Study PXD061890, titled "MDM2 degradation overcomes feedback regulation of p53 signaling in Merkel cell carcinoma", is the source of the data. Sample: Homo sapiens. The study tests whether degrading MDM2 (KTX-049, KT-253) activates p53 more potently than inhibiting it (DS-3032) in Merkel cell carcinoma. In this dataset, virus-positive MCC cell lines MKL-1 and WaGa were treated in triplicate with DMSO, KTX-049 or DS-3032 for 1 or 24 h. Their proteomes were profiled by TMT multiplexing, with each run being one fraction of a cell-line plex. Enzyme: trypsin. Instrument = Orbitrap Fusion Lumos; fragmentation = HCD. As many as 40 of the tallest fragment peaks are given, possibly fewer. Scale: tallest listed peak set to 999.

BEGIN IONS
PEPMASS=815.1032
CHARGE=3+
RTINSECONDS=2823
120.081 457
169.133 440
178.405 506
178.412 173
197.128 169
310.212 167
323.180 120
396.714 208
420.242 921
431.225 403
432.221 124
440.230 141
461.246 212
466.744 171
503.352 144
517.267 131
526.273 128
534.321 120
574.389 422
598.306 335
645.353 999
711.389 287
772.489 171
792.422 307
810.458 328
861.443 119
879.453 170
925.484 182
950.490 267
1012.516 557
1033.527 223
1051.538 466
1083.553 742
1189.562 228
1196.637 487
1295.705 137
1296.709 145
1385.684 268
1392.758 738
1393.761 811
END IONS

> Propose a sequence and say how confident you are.
[TMTpro]-DPQFSATPVLASDVIHAQSR
Confidence: 99%

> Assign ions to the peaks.
immonium F at 120.081, internal PV-CO at 169.133, internal PV at 197.128, internal PVL at 310.212, b1 at 420.242, y4 at 461.246, y5 at 598.306, b3 at 645.353, y6 at 711.389, b4 at 792.422, y7 at 810.458, b5-H2O at 861.443, b5 at 879.453, y8 at 925.484, b6 at 950.490, y9 at 1012.516, b7-H2O at 1033.527, b7 at 1051.538, y10 at 1083.553, y11 at 1196.637, y12 at 1295.705, y12 13C at 1296.709, y13 at 1392.758, y13 13C at 1393.761

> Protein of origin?
Serine/threonine-protein kinase MRCK gamma (CDC42BPG, Q6DT37), residues 1003 to 1022.

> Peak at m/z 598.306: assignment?
The peak at m/z 598.306 belongs to y5, i.e. the last 5 residues (HAQSR), charge 1+.

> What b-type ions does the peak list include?
b1, b3, b4, b5, b6 and b7.